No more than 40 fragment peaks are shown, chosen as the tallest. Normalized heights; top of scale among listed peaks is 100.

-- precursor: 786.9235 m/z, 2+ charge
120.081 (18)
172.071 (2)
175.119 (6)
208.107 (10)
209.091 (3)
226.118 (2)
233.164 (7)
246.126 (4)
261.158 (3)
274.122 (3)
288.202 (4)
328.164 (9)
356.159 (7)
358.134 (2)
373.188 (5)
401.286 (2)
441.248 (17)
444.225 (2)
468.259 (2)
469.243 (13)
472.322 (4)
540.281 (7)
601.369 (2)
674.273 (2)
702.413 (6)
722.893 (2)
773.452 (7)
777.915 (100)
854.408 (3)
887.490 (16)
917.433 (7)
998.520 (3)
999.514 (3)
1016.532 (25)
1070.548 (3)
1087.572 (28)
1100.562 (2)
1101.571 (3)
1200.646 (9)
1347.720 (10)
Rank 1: QPFLAENATEALLR
Confidence in the match: 0.99
Not ruled out: none in contention
Modifications: none; Mass error: +1.1 ppm; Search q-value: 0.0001
Peak annotations:
120.081 (18) Imm-F
172.071 (2) none
175.119 (6) y_1
208.107 (10) b_2-H2O
209.091 (3) b_2-NH3
226.118 (2) b_2
233.164 (7) int. FL-CO
246.126 (4) none
261.158 (3) int. FL
274.122 (3) none
288.202 (4) y_2
328.164 (9) none
356.159 (7) b_3-NH3
358.134 (2) none
373.188 (5) b_3
401.286 (2) y_3
441.248 (17) none
444.225 (2) none
468.259 (2) b_4-H2O
469.243 (13) b_4-NH3
472.322 (4) y_4
540.281 (7) b_5-NH3
601.369 (2) y_5
674.273 (2) none
702.413 (6) y_6
722.893 (2) y_13²⁺
773.452 (7) y_7
777.915 (100) p-H2O²⁺
854.408 (3) b_8-NH3
887.490 (16) y_8
917.433 (7) none
998.520 (3) y_9-H2O
999.514 (3) y_9-NH3
1016.532 (25) y_9
1070.548 (3) y_10-NH3
1087.572 (28) y_10
1100.562 (2) none
1101.571 (3) none
1200.646 (9) y_11
1347.720 (10) y_12

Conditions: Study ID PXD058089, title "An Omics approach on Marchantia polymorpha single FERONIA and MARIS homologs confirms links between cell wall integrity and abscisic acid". Sample source (organism): Marchantia polymorpha. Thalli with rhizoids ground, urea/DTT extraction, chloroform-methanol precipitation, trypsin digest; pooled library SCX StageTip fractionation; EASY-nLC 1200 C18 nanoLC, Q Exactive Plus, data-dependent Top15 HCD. The sample: run type: fraction series; material: thallus with rhizoids; pooled conditions: Tak-1, Tak-2, Mpfer-1, Mpmri-1; extract: strong cation exchange fractionation; fraction: SCX fraction 7. The sample was digested using trypsin. Acquisition details: instrument Q Exactive Plus, fragmentation HCD.